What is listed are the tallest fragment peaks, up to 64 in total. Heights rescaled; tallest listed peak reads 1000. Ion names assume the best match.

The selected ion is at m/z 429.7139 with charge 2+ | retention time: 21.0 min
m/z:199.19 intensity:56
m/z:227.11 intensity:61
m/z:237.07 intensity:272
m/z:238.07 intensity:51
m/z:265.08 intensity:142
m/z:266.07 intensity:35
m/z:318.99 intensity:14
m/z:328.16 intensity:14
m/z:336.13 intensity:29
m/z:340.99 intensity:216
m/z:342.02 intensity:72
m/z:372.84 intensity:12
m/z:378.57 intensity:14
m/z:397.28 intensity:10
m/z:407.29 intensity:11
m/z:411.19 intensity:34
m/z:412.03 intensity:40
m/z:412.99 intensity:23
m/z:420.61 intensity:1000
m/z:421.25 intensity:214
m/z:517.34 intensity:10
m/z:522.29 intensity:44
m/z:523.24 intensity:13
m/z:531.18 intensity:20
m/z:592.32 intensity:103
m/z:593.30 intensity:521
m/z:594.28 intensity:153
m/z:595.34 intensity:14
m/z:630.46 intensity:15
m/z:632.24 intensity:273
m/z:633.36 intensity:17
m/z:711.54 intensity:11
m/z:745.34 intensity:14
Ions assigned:
y5 632.24
b2 227.11
a2 199.19
precursor-H2O²⁺ 420.61
y5 iso1 633.36
Proposed peptide: EPDEQIK [65%]

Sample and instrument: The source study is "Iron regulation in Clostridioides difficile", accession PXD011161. The biological material was derived from Clostridioides difficile 050-P50-2011. Cells lysed by sonication in urea/thiourea/CHAPS buffer, acetone precipitation, SDS-PAGE with lanes cut into 10 slices, in-gel trypsin digestion; nanoLC (self-packed C18, 80 min acetic acid/acetonitrile gradient) on an Orbitrap Elite. Protease: trypsin. Run on LTQ Orbitrap Elite, fragmented with CID. Expect fragment mass errors of up to 0.5 m/z.